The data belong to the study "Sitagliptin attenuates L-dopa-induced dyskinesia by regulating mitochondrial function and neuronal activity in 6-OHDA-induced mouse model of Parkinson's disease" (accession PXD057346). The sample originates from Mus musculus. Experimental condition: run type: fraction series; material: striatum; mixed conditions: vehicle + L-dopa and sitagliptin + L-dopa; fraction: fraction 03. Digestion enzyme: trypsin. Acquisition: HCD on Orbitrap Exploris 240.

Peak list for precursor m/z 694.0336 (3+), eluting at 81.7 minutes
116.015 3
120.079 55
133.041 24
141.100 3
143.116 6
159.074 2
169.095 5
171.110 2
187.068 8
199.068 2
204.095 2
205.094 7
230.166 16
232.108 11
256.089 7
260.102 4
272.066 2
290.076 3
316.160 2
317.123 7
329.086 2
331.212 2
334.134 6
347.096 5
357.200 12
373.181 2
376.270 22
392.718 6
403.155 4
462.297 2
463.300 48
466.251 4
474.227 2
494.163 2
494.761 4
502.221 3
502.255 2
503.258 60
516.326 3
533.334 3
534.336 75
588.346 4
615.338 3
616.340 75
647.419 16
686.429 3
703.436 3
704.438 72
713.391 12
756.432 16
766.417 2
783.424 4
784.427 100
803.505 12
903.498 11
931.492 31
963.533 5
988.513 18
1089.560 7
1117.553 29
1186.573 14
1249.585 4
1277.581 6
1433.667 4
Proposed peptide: (tmt)-TGDLPAFGEC(cam)VGIASK(tmt), high, 99%
PTMs: a TMT 6/10/11-plex tag on the N-terminus, carbamidomethylation on C10 and a TMT 6/10/11-plex tag on K16 | Share of listed intensity explained: 92% | Cleavages seen: 14 of 15 | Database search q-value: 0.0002 | Source protein: Talin-2 (Tln2, Q71LX4) | Position in protein: 1419-1434 | Taxon: Mus musculus | Observed mass: 2079.079 Da | Stretches of unproven order: G2-D3
Annotated peaks:
b6 784.427
b4 616.340
y3 534.336
y5 704.438
b3 503.258
F immonium 120.079
y2 463.300
b7 931.492
b9 1117.553
C(cam) immonium 133.041
y1 376.270
b8 988.513
intact tag 230.166
a6 756.432
y4 647.419
b5 713.391
y6 803.505
internal-C(cam)V-CO 232.108
a7 903.498
internal-GE 187.068
internal-C(cam)VG 317.123
internal-FG 205.094
a9 1089.560
internal-FGE 334.134
b10 1277.581
internal-GI-CO 143.116
internal-PA 169.095
y7 963.533
internal-GEC(cam) 347.096
a4 588.346
internal-C(cam)V 260.102
a10 1249.585
b12 1433.667
internal-PAFGE 502.221
y3-H2O 516.326
internal-PA-CO 141.100
internal-EC(cam) 290.076
y5-H2O 686.429
b6-H2O 766.417
internal-GI 171.110
internal-PAFG 373.181
internal-PAF 316.160
internal-GEC(cam)-H2O 329.086
internal-AS 159.074
b1 331.212
internal-EC(cam)-H2O 272.066
internal-FGEC(cam) 494.163